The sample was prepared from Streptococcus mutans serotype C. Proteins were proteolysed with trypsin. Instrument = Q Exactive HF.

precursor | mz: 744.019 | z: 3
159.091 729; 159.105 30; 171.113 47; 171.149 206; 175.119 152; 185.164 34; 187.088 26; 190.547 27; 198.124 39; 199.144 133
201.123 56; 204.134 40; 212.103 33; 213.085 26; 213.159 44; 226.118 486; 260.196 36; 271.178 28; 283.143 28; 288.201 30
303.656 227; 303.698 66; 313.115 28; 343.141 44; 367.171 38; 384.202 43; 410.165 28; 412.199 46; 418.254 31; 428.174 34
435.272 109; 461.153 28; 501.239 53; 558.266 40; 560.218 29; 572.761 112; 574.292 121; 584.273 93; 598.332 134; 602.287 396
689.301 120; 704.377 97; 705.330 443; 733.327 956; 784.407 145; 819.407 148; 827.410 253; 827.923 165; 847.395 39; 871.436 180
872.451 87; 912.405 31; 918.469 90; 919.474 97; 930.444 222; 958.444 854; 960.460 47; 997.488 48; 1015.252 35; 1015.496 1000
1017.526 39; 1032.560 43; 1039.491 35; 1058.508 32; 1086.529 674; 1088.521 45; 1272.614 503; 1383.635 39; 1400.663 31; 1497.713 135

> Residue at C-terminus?
R = arginine.

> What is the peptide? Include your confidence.
RETNTMPQWAGSSWYFLR
Estimated probability: 0.99

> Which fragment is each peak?
159.091	W immonium
175.119	y(1)
198.124	internal PQ-CO
226.118	internal PQ
271.178	y(2)-NH3
288.201	y(2)
367.171	b(6)^2+
384.202	y(5)-NH3^2+
412.199	internal PQW
435.272	y(3)
501.239	b(4)
572.761	b(9)^2+
574.292	a(5)
584.273	b(5)-H2O
598.332	y(4)
602.287	b(5)
705.330	a(6)
733.327	b(6)
784.407	y(5)
871.436	y(6)
930.444	a(8)
958.444	b(8)
997.488	y(8)-H2O
1015.496	y(8)
1086.529	y(9)
1272.614	y(10)
1383.635	y(11)-NH3
1400.663	y(11)
1497.713	y(12)